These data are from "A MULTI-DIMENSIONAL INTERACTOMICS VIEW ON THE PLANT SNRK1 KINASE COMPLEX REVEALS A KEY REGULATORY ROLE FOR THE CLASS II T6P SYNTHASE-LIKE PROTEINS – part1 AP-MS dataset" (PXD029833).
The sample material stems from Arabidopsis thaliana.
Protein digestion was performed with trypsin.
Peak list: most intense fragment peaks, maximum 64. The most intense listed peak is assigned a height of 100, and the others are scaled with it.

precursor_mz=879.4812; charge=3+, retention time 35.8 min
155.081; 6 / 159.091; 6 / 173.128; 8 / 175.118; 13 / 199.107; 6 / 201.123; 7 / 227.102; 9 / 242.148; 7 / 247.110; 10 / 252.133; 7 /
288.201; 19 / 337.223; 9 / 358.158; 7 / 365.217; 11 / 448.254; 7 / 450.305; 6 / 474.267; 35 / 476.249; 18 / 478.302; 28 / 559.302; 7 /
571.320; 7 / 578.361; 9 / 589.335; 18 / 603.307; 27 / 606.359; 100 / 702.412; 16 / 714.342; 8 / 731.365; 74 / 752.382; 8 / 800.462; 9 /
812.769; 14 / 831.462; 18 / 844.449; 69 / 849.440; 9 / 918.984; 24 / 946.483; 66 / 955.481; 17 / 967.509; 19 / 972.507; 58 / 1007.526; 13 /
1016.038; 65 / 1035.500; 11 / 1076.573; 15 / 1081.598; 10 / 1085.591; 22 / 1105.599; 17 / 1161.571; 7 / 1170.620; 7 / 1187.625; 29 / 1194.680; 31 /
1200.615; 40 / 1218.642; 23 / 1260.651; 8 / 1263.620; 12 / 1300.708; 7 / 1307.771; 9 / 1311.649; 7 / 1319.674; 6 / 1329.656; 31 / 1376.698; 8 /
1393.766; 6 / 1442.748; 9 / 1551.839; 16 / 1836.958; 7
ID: GPPLLQPPPPSLLEDLQIQEGEIR 0.99
Mods: none
Precursor mass error: -0.1 ppm
Explained intensity: 72%
Bond coverage: 19 of 23
Residues the ladder does not order: G1-P2, P9-S11, G21-E22
Fragment ions: 606.359: b6 | 731.365: y6 | 844.449: y7 | 1016.038: y18^2 | 972.507: y8 | 1200.615: y10 | 474.267: y4 | 1329.656: y11 | 1194.680: b12 | 478.302: b5 | 603.307: y5 | 918.984: y16^2 | 1085.591: y9 | 967.509: y17^2 | 288.201: y2 | 589.335: b6-17 | 476.249: int PPPPS | 955.481: y8-17 | 1551.839: b15 | 175.118: y1 | 1007.526: y18-17^2 | 365.217: b4 | 1081.598: b11 | 578.361: a6 | 800.462: b8 | 337.223: a4 | 1442.748: y12 | 1307.771: b13 | 714.342: y6-17 | 173.128: int SL-28 | 358.158: int LED | 1311.649: y11-18 | 1836.958: y16 | 201.123: int SL | 252.133: b3 | 242.148: int LQ | 450.305: a5 | 155.081: b2